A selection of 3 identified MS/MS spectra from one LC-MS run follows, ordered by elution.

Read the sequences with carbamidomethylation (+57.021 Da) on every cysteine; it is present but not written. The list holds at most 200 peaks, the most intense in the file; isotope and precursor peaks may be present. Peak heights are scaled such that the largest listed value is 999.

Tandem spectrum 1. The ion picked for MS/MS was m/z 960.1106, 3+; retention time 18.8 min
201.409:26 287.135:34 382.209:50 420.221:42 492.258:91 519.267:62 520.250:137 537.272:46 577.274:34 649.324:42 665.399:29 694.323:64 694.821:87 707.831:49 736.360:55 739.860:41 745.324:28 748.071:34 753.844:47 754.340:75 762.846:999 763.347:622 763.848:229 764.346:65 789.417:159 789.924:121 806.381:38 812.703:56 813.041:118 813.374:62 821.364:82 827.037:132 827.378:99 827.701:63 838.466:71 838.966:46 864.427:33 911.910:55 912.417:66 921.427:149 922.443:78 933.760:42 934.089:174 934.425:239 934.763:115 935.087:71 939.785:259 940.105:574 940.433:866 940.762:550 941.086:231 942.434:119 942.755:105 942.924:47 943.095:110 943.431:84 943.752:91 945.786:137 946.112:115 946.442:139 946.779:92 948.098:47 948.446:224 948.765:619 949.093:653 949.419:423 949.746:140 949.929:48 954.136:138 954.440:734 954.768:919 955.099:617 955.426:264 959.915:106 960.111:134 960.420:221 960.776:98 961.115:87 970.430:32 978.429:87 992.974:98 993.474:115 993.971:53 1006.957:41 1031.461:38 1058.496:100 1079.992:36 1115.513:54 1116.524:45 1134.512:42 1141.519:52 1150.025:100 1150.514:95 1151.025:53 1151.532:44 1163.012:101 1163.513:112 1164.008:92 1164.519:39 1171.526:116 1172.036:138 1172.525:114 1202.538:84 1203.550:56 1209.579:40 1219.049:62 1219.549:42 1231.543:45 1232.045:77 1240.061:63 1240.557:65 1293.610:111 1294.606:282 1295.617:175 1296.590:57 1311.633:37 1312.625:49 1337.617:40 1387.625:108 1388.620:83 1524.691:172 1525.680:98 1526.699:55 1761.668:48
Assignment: QGTIHGQTGDTTR(+0.98)HGQSGHGQSTQTGSR
P(correct): 90%
Monoisotopic mass: 2877.3098 Da | Error: +0.0 ppm
Peaks accounted for: 287.135 b3 | 382.209 b4-H2O | 420.221 y4 | 519.267 b5-H2O | 520.250 b5-NH3 | 537.272 b5 | 577.274 b6-NH3 | 649.324 y6 | 694.323 y14²⁺ | 694.821 y14²⁺ 13C | 736.360 y7 | 753.844 y15-H2O²⁺ | 754.340 y15-NH3²⁺ | 762.846 y15²⁺ | 763.347 y15²⁺ 13C | 763.848 y15²⁺ 13C2 | 764.346 y15²⁺ 13C3 | 806.381 b8-NH3 | 864.427 y8 | 921.427 y9 | 942.434 y18²⁺ | 954.440 precursor-NH3³⁺ | 954.768 precursor-NH3³⁺ 13C | 955.099 precursor-NH3³⁺ 13C2 | 955.426 precursor-NH3³⁺ 13C3 | 960.111 precursor³⁺ | 970.430 b19-H2O²⁺ | 978.429 b10-NH3 | 1058.496 y10 | 1115.513 y11 | 1116.524 y11 13C | 1134.512 y22-NH3²⁺ | 1163.012 y23-NH3²⁺ | 1163.513 y23-NH3²⁺ 13C | 1164.008 y23-NH3²⁺ 13C2 | 1164.519 y23-NH3²⁺ 13C3 | 1171.526 y23²⁺ | 1172.036 y23²⁺ 13C | 1202.538 y12 | 1203.550 y12 13C | 1231.543 y24-NH3²⁺ | 1232.045 y24-NH3²⁺ 13C | 1240.061 y24²⁺ | 1240.557 y24²⁺ 13C | 1296.590 y25²⁺ | 1337.617 b13-NH3 | 1387.625 y14 | 1388.620 y14 13C | 1524.691 y15

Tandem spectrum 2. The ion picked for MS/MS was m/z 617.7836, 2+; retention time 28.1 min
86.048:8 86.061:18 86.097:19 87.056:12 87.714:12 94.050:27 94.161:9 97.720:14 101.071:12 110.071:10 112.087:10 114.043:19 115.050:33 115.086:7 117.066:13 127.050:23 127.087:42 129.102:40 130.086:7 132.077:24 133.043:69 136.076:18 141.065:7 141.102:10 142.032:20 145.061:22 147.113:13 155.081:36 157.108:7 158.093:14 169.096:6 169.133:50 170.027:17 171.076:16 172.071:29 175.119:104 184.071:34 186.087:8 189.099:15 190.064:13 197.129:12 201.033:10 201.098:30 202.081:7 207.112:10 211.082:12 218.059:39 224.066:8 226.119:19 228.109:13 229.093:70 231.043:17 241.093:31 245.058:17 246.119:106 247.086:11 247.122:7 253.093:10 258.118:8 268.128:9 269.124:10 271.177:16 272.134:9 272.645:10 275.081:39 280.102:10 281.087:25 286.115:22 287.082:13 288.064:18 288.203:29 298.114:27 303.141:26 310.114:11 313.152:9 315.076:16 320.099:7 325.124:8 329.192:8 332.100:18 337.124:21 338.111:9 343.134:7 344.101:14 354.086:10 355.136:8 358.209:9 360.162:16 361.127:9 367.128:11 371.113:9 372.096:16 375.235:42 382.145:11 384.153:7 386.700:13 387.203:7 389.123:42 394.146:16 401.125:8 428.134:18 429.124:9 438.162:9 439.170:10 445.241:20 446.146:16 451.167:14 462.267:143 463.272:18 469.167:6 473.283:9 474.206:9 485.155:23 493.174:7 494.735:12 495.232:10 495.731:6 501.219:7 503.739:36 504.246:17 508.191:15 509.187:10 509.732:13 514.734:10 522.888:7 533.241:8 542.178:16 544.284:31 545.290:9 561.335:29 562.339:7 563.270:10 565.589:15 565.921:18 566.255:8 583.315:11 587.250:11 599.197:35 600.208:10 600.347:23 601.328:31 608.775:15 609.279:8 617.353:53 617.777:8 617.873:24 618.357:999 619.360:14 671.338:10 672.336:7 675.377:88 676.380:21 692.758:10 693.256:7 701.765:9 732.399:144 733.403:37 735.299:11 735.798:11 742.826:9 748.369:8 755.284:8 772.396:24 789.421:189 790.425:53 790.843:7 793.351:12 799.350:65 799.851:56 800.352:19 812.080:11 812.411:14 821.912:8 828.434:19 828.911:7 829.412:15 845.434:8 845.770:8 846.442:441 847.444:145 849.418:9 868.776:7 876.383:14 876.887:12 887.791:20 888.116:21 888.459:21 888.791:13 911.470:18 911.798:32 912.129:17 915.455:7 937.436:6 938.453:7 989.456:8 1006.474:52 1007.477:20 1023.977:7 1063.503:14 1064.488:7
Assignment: GGGGCGGGGGVSSLR
P(correct): 99%
Monoisotopic mass: 1233.5520 Da | Error: +0.5 ppm
Peaks accounted for: 86.097 imm L/I | 87.056 a2 | 112.087 imm R-NH3 | 115.050 b2 | 133.043 imm C(cam) | 157.108 y1-H2O | 158.093 y1-NH3 | 172.071 b3 | 175.119 y1 | 190.064 internal GC-CO | 201.098 a4 | 211.082 b4-H2O | 218.059 internal GC | 229.093 b4 | 271.177 y2-NH3 | 275.081 internal GGC | 288.203 y2 | 332.100 internal GGGC | 358.209 y3-NH3 | 361.127 a5 | 371.113 b5-H2O | 375.235 y3 | 386.700 y9-NH3²⁺ | 387.203 y9-NH3²⁺ 13C | 389.123 b5 | 428.134 b6-H2O | 445.241 y4-NH3 | 446.146 b6 | 462.267 y4 | 463.272 y4 13C | 485.155 b7-H2O | 494.735 y11-H2O²⁺ | 495.232 y11-H2O²⁺ 13C | 495.731 y11-H2O²⁺ 13C2 | 503.739 y11²⁺ | 542.178 b8-H2O | 561.335 y5 | 562.339 y5 13C | 599.197 b9-H2O | 600.347 y6-H2O | 601.328 y6-NH3 | 608.775 precursor-H2O²⁺ | 609.279 precursor-H2O²⁺ 13C | 675.377 y7 | 676.380 y7 13C | 732.399 y8 | 733.403 y8 13C | 755.284 b11-H2O | 772.396 y9-NH3 | 789.421 y9 | 790.425 y9 13C | 828.434 y10-H2O | 829.412 y10-NH3 | 846.442 y10 | 847.444 y10 13C | 1006.474 y11 | 1007.477 y11 13C | 1063.503 y12

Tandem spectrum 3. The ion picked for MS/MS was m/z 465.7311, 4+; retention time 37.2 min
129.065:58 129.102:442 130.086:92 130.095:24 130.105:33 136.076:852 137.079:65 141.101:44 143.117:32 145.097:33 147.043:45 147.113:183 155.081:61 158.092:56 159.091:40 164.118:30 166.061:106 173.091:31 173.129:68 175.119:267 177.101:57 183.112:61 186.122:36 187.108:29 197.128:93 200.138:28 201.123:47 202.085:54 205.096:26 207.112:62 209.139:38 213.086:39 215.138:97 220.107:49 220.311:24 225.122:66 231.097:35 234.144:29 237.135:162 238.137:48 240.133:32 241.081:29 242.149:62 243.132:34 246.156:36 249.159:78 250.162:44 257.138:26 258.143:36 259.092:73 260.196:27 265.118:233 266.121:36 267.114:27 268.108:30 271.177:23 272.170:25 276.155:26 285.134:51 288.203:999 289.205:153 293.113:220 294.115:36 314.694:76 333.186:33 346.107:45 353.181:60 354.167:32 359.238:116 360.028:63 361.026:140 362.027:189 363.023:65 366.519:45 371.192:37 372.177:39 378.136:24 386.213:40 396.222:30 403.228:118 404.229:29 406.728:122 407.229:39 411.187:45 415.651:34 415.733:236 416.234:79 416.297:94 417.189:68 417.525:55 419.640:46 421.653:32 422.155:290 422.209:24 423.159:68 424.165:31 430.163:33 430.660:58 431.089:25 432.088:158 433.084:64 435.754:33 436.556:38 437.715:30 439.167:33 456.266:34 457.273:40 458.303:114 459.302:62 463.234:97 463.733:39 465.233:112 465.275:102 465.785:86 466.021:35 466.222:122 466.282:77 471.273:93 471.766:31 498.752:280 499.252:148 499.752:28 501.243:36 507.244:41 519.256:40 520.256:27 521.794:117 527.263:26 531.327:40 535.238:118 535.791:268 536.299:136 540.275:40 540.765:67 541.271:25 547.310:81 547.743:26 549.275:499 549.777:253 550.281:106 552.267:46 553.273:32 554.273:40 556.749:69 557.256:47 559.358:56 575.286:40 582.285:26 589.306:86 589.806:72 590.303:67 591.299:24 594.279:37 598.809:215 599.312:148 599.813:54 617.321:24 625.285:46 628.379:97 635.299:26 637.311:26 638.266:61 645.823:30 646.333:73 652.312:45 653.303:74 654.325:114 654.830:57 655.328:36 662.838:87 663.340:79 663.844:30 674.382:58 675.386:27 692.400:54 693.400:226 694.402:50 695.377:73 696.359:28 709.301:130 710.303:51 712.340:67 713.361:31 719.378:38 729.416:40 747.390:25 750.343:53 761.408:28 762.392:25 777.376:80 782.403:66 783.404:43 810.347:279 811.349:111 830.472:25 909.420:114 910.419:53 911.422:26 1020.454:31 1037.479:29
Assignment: YEELQVTAGRHGDDLR picked at isotope +1
P(correct): 99%
Monoisotopic mass: 1857.8969 Da
Peaks accounted for: 129.065 internal AG | 136.076 imm Y | 137.079 imm Y 13C | 145.097 internal TA-CO | 155.081 internal TA-H2O | 158.092 y1-NH3 | 173.091 internal TA | 173.129 internal VT-CO | 175.119 y1 | 183.112 internal VT-H2O | 201.123 internal VT | 215.138 internal EL-CO | 225.122 internal EL-H2O | 231.097 internal EE-CO | 241.081 internal EE-H2O | 242.149 internal LQ | 243.132 internal EL | 259.092 internal EE | 265.118 a2 | 266.121 a2 13C | 271.177 y2-NH3 | 288.203 y2 | 289.205 y2 13C | 293.113 b2 | 294.115 b2 13C | 353.181 internal ELQ-H2O | 354.167 internal EEL-H2O | 366.519 y10³⁺ | 371.192 internal ELQ | 372.177 internal EEL | 386.213 internal TAGR | 403.228 y3 | 404.229 y3 13C | 422.155 b3 | 423.159 b3 13C | 424.165 b3 13C2 | 463.234 y8²⁺ | 463.733 y8²⁺ 13C | 498.752 y9²⁺ | 499.252 y9²⁺ 13C | 499.752 y9²⁺ 13C2 | 507.244 a4 | 535.238 b4 | 540.275 y10-H2O²⁺ | 540.765 y10-NH3²⁺ | 541.271 y10-NH3²⁺ 13C | 549.275 y10²⁺ | 549.777 y10²⁺ 13C | 550.281 y10²⁺ 13C2 | 598.809 y11²⁺ | 599.312 y11²⁺ 13C | 599.813 y11²⁺ 13C2 | 654.325 y12-NH3²⁺ | 654.830 y12-NH3²⁺ 13C | 655.328 y12-NH3²⁺ 13C2 | 662.838 y12²⁺ | 663.340 y12²⁺ 13C | 663.844 y12²⁺ 13C2 | 712.340 y6 | 719.378 y13²⁺

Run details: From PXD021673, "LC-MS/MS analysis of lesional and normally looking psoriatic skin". Source organism: Homo sapiens. The sample was digested using trypsin. Fragmentation: HCD; instrument: Q Exactive.